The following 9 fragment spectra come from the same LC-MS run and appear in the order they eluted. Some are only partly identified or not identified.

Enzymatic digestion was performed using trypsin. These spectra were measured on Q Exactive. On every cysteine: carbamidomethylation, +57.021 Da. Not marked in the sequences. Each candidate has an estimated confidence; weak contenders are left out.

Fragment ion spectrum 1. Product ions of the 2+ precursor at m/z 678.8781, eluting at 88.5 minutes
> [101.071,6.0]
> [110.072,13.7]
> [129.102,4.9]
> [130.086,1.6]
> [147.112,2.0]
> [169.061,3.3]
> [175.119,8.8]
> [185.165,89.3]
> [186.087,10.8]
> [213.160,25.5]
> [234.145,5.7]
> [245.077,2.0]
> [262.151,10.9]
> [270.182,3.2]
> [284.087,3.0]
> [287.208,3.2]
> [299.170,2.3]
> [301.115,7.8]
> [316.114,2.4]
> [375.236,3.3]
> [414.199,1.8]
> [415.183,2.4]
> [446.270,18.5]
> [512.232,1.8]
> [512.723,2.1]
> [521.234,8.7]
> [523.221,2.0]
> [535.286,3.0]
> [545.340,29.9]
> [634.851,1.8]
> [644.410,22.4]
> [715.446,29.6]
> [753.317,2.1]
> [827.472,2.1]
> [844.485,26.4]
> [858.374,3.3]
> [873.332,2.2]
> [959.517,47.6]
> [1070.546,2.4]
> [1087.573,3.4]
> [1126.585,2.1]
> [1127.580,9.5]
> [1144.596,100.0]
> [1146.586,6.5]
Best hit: not identified

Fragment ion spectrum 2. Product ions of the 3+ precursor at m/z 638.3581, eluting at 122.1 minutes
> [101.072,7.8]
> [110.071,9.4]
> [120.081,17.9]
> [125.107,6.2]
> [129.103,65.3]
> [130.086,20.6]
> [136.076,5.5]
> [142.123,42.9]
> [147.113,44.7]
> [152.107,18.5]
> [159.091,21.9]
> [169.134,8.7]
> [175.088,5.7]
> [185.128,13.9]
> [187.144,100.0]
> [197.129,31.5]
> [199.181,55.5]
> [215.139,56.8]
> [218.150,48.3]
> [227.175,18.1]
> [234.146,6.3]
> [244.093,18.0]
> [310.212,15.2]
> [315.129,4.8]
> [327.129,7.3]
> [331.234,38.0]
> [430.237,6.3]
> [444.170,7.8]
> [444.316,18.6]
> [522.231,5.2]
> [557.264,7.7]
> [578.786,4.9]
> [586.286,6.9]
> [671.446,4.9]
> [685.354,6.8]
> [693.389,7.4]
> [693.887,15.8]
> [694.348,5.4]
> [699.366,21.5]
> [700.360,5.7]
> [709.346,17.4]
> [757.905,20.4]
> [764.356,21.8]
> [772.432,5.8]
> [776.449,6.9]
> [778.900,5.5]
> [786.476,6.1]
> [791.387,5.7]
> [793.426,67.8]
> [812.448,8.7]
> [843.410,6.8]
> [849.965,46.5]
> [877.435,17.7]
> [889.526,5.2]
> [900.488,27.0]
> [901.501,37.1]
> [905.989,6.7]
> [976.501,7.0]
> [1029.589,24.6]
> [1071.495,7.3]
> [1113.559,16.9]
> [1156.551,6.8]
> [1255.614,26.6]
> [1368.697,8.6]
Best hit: not identified

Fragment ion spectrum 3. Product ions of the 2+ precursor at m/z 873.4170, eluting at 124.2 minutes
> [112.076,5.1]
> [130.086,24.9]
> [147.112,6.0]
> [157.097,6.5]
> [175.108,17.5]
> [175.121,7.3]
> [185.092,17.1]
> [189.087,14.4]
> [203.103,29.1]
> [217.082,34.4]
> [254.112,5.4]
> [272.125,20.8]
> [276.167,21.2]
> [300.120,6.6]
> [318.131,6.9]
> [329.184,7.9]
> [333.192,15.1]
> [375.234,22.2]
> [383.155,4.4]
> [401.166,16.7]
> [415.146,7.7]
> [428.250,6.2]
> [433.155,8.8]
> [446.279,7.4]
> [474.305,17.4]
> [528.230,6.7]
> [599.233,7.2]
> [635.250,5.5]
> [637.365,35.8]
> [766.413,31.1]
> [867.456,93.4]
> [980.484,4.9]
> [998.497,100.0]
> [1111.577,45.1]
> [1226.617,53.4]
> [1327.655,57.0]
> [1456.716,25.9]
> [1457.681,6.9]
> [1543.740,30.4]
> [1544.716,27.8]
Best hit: TTSETDLMTEYVVTR (medium, 75%)
Peak identities: a2 (175.108); y1 (175.121); b2-H2O (185.092); int(TS) (189.087); b2 (203.103); int(SE) (217.082); b3-H2O (272.125); y2 (276.167); int(TSE-H2O) (300.120); int(TSE) (318.131); y3 (375.234); b4-H2O (401.166); int(SETD) (433.155); y4 (474.305); b6 (635.250); y5 (637.365); y6 (766.413); y7 (867.456); y8-H2O (980.484); y8 (998.497); y9 (1111.577); y10 (1226.617); y11 (1327.655); y12 (1456.716); y13 (1543.740)

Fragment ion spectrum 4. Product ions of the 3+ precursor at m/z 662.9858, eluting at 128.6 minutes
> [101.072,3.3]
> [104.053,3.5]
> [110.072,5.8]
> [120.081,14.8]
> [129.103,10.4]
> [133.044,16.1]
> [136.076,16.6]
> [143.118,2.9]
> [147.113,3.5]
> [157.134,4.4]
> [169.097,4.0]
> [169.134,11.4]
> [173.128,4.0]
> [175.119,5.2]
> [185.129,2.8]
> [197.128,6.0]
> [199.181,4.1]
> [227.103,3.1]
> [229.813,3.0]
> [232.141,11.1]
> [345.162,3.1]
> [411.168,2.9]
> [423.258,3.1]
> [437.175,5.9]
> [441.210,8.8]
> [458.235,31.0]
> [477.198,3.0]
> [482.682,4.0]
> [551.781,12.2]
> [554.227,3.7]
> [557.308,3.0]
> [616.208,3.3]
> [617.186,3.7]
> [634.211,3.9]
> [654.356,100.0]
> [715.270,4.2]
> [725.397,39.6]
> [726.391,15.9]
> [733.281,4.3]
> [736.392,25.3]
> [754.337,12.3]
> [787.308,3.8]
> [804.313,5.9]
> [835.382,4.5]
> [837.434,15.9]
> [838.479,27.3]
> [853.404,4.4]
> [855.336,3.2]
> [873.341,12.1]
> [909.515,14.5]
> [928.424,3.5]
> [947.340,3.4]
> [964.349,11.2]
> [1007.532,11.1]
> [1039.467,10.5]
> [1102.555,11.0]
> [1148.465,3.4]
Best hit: QDMSGDVACLAIAPVPEGR via the M+1 peak (high, 99%)
Peak identities: a1 (101.072); M immonium (104.053); C(cam) immonium (133.044); int(LA-CO) (157.134); int(AP) (169.097); int(PV-CO) (169.134); y1 (175.119); int(LA) (185.129); int(PV) (197.128); int(PE) (227.103); y2 (232.141); int(ACL) (345.162); y4-NH3 (441.210); y4 (458.235); y5 (557.308); b6-H2O (616.208); b6-NH3 (617.186); b6 (634.211); y6 (654.356); b7-H2O (715.270); y7 (725.397); b7 (733.281); b8 (804.313); y8 (838.479); y9 (909.515); b9 (964.349); b11 (1148.465)

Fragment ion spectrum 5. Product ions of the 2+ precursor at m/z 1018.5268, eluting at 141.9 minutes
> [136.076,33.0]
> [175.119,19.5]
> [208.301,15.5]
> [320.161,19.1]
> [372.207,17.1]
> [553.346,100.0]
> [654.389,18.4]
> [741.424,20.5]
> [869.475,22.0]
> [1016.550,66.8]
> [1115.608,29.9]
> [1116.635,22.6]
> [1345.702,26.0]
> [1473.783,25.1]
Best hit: VGYLEQTEVFQSTPPALR via the M+1 peak (high, 99%)
Peak identities: Y immonium (136.076); y1 (175.119); b3 (320.161); y5 (553.346); y6 (654.389); y7 (741.424); y8 (869.475); y9 (1016.550); y10 (1115.608); y12 (1345.702); y13 (1473.783)

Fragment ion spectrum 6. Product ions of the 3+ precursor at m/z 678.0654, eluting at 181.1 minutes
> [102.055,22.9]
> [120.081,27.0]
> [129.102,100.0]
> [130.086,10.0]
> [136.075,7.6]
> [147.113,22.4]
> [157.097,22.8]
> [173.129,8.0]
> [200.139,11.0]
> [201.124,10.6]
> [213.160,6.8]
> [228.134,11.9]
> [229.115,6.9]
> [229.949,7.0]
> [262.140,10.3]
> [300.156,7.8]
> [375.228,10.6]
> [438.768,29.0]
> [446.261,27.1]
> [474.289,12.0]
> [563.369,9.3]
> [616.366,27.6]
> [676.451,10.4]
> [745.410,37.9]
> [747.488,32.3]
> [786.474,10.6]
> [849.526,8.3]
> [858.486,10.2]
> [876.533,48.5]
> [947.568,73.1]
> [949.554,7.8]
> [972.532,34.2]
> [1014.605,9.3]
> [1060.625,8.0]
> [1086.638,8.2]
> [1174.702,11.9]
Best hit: VPR(+14.02)PVLAEAINIEGLALDK (fairly high, 85%)
Peak identities: E immonium (102.055); y1-H2O (129.102); y1-NH3 (130.086); y1 (147.113); int(IN-CO) (200.139); int(VL) (213.160); int(IN) (228.134); y2 (262.140); int(IEG) (300.156); y3 (375.228); b8²⁺ (438.768); y4 (446.261); b9²⁺ (474.289); b5 (563.369); y6 (616.366); b6 (676.451); y7 (745.410); b7 (747.488); y8 (858.486); b8 (876.533); b9 (947.568); y9 (972.532); b11 (1174.702)

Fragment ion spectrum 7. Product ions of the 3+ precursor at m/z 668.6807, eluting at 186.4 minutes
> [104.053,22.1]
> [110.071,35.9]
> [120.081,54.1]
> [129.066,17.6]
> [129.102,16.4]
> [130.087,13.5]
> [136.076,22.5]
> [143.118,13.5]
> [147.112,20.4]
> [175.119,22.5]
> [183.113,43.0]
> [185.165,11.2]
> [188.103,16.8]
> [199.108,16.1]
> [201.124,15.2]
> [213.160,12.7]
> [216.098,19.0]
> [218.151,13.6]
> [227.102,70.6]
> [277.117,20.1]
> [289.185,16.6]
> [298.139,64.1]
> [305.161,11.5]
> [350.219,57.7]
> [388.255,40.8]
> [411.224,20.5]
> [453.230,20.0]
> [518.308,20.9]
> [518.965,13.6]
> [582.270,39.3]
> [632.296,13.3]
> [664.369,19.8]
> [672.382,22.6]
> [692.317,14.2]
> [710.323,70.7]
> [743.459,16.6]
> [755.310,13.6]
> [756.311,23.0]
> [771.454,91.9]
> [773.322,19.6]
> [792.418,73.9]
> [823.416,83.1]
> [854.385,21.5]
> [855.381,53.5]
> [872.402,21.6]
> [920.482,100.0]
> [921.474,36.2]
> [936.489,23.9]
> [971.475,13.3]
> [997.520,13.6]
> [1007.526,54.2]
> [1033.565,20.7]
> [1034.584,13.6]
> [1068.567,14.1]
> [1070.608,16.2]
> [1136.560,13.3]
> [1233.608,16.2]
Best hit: NTVED(+14.02)EAVVLGAGAFEVAAK (low, 45%); or NTVEDE(+14.02)AVVLGAGAFEVAAK (very low, 20%); or NTVE(+14.02)DEAVVLGAGAFEVAAK (very low, 20%)
Peak identities (top candidate): F immonium (120.081); int(GA) (129.066); y1-H2O (129.102); y1-NH3 (130.087); y1 (147.112); int(VL-CO) (185.165); a2 (188.103); y2-NH3 (201.124); int(VL) (213.160); b2 (216.098); y2 (218.151); int(FE) (277.117); y3 (289.185); b3-NH3 (298.139); y4 (388.255); y6 (664.369); b7-H2O (755.310); b7-NH3 (756.311); b7 (773.322); y8 (792.418); b8-H2O (854.385); b8-NH3 (855.381); b8 (872.402); y10 (920.482); y19-H2O²⁺ (936.489); b9 (971.475); y11 (1033.565)

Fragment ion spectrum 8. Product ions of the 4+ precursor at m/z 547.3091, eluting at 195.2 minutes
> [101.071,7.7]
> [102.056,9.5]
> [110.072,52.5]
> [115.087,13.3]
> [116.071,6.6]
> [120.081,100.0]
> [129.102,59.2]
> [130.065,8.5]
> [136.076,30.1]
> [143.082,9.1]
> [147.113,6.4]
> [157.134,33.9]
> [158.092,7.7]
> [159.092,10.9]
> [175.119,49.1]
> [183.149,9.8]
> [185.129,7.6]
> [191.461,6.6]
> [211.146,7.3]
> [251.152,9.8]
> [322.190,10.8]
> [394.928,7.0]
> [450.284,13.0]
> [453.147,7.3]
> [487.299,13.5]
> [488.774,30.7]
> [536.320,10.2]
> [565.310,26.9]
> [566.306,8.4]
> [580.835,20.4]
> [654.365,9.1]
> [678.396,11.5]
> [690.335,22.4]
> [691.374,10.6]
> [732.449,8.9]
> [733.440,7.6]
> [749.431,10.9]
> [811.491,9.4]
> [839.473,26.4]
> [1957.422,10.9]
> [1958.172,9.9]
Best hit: FDRPPLLHLAFQALDKFR via the M+2 peak (high, 99%)
Peak identities: Q immonium (101.071); H immonium (110.072); F immonium (120.081); int(LA-CO) (157.134); y1-NH3 (158.092); y1 (175.119); int(PL-CO) (183.149); int(LA) (185.129); int(PL) (211.146); int(LH) (251.152); y2 (322.190); y3 (450.284); b8²⁺ (488.774); y4 (565.310); b10²⁺ (580.835); b11²⁺ (654.365); y5 (678.396); y6 (749.431); b7 (839.473)

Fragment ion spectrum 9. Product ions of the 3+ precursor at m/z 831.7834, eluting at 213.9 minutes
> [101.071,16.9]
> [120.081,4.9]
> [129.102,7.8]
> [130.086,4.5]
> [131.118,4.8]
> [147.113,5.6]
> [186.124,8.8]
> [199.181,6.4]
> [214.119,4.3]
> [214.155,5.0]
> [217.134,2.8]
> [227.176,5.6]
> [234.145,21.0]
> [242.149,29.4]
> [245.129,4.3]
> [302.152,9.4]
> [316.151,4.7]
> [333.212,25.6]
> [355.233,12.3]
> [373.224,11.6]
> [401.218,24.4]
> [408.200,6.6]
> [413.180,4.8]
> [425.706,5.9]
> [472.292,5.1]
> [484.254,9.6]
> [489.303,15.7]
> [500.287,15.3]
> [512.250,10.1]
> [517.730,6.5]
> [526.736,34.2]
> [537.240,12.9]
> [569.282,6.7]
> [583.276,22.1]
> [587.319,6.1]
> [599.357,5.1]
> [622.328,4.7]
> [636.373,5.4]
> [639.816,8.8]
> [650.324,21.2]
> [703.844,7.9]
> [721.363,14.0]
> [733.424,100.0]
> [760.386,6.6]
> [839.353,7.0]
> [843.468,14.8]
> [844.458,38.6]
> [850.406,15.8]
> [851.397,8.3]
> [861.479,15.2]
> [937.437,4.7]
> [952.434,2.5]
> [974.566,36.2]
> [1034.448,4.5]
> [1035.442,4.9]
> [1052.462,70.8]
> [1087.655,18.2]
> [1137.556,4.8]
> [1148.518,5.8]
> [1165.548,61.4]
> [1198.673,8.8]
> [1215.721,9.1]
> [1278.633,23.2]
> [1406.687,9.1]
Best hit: NVGHEIAEADLLQLLQPFGNVSK via the M+1 peak (medium, 75%)
Peak identities: Q immonium (101.071); F immonium (120.081); y1-H2O (129.102); y1-NH3 (130.086); y1 (147.113); a2 (186.124); b2 (214.119); y2 (234.145); y3 (333.212); b4 (408.200); b8²⁺ (425.706); b5 (537.240); a6 (622.328); b6 (650.324); b7 (721.363); b8 (850.406)